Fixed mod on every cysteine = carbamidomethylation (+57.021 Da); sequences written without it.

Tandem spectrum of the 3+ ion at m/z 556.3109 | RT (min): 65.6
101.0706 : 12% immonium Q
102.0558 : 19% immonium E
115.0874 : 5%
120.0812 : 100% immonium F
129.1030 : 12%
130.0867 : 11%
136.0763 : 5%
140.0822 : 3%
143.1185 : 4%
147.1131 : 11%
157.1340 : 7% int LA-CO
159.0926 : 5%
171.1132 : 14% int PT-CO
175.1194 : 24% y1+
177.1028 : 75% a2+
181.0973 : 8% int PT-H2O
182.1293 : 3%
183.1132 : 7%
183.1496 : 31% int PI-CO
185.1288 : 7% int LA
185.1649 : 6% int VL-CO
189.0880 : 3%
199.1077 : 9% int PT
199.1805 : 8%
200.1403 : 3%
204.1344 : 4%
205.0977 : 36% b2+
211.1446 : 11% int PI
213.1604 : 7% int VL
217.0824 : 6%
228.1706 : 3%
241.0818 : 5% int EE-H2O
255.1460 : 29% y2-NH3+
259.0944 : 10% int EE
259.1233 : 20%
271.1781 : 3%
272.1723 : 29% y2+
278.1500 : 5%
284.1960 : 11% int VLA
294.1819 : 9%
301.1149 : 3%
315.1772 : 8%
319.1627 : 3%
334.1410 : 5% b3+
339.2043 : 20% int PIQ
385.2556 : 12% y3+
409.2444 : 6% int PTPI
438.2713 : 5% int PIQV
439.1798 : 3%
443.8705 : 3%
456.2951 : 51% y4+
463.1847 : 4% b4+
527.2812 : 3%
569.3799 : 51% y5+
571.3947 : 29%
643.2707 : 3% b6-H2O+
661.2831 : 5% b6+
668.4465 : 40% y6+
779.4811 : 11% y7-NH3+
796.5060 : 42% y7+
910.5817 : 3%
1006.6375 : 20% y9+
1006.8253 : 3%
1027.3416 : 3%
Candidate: GFEEPTPIQVLAIPR (confidence 99%)
PTMs: none | Theoretical neutral mass: 1665.9090 Da | Explained intensity: 79% | Protein: RNA helicase (HMPREF9195_00516, A0AA87NNH3) | Location: 22-36 | Precursor neutral mass: 1665.911 Da | Stretches of unproven order: G1-F2, P5-T6, P7-I8

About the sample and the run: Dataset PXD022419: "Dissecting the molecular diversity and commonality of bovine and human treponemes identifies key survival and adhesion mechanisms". Sample conditions: material: cell pellet. enzyme=trypsin. Data acquired on Q Exactive.